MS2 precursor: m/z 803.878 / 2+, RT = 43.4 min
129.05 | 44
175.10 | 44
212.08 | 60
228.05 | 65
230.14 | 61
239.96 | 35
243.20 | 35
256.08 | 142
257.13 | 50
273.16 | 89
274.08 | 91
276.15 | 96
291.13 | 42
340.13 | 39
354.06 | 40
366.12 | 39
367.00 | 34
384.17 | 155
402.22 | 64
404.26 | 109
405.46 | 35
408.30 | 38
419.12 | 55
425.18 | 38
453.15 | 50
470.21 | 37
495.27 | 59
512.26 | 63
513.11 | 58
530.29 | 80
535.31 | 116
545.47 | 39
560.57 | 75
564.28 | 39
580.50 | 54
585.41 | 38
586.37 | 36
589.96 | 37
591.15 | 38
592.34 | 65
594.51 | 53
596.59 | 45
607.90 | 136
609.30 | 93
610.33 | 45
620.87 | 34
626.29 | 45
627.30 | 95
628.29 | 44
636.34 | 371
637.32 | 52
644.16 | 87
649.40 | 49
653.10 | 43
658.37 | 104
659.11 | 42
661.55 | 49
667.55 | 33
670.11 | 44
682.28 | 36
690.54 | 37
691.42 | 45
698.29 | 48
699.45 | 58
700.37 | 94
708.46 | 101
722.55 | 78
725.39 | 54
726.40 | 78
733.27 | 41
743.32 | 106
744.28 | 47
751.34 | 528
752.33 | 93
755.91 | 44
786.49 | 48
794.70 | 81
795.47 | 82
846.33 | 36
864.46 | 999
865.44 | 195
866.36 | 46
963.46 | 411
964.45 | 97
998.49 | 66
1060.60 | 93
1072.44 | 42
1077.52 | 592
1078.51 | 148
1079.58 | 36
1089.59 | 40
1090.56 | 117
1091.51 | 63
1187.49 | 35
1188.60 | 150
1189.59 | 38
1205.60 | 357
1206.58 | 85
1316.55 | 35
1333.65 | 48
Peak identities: y1+ +R 175.10; y2+ +T 276.15; y3+ +Q 404.26; y4+ +M 535.31; y5+ +T 636.34; y6+ +D 751.34; y7+ +I 864.46; y8+ +V 963.46; y9+ +N 1077.52; y10+ +Q 1205.60; y11+ +Q 1333.65; b3+ +DGT 274.08; b4+ +Q 402.22; b5+ +Q 530.29; b6+ +N 644.16; b7+ +V 743.32; b10+ +IDT 1072.44; y7-H2O+ 846.33; y9-NH3+ 1060.60; y10-NH3+ 1188.60; y11-H2O++ 658.37; b3-H2O+ 256.08; b4-H2O+ 384.17; b5-H2O+ 512.26; b6-H2O+ 626.29; b6-NH3+ 627.30; b7-H2O+ 725.39; b7-NH3+ 726.40; precursor-H2O++ 794.70; b6-NH3+ M+1 628.29; y5+ M+1 637.32; b7+ M+1 744.28; y6+ M+1 752.33; y7+ M+1 865.44; y8+ M+1 964.45; y9+ M+1 1078.51; y10-NH3+ M+1 1189.59; y10+ M+1 1206.58
Candidate peptides:
1. DGTQQNVIDTMQTR, 99%
Modifications: none
Elemental formula: C63H107N21O26S
Monoisotopic mass: 1605.7417 Da
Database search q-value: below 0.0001
Observed mass: 1605.741 Da

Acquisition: Digestion enzyme: trypsin. Fragmentation was carried out by HCD, with Orbitrap Fusion as the instrument. The fragment scans are low resolution (about ±0.5 m/z).